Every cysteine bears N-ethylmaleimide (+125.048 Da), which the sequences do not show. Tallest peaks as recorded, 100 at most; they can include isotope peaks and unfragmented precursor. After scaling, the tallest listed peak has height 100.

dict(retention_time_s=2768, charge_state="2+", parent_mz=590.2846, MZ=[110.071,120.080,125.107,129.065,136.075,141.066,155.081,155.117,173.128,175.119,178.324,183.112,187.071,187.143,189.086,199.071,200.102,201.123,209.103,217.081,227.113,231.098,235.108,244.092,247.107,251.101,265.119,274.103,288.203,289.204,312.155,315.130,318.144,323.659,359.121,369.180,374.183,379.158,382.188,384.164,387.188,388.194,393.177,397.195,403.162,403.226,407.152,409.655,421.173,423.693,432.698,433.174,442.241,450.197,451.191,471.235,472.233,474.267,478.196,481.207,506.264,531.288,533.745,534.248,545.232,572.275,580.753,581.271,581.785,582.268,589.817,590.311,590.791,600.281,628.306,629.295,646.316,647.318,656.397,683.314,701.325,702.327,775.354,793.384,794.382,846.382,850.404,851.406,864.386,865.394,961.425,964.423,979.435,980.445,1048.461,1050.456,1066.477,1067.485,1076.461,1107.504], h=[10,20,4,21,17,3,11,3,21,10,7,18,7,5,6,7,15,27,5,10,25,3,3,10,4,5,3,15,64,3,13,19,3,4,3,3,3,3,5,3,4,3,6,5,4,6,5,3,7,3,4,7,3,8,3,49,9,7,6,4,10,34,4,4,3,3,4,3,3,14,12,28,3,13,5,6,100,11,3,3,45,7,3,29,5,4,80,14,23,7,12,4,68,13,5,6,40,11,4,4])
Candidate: LSEGFN[+0.9840]GADLR (prob. 99%)
Modified residues: deamidation on N6; Molecular formula: C50H78N14O19; Matched intensity: 53%; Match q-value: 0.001; Precursor neutral mass: 1178.555 Da; Order taken from the database: none
Peak labels: 120.080 Imm-F, 129.065 int GA, 173.128 a2, 175.119 y1, 183.112 b2-H2O, 187.071 int EG, 189.086 int SE-CO, 199.071 int SE-H2O, 201.123 b2, 217.081 int SE, 244.092 int N[+0.9840]GA, 274.103 int SEG, 288.203 y2, 289.204 y2 13C, 312.155 b3-H2O, 323.659 y6++, 359.121 int N[+0.9840]GAD, 369.180 b4-H2O, 387.188 b4, 397.195 y7++, 403.226 y3, 421.173 int SEGF, 474.267 y4, 531.288 y5, 533.745 y10++, 534.248 y10++ 13C, 628.306 y6-H2O, 629.295 y6-NH3, 646.316 y6, 647.318 y6 13C, 793.384 y7, 794.382 y7 13C, 850.404 y8, 851.406 y8 13C, 1048.461 y10-H2O, 1066.477 y10, 1067.485 y10 13C

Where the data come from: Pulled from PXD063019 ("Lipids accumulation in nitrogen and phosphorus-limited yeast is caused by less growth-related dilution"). Species in the dataset: Yarrowia lipolytica and Rhodotorula toruloides. Recorded for this sample: strain: IFO0880; material: cells; method: label-free data-dependent acquisition, Orbitrap Fusion Lumos. The protein sample was treated with trypsin for digestion. Fragmented using HCD.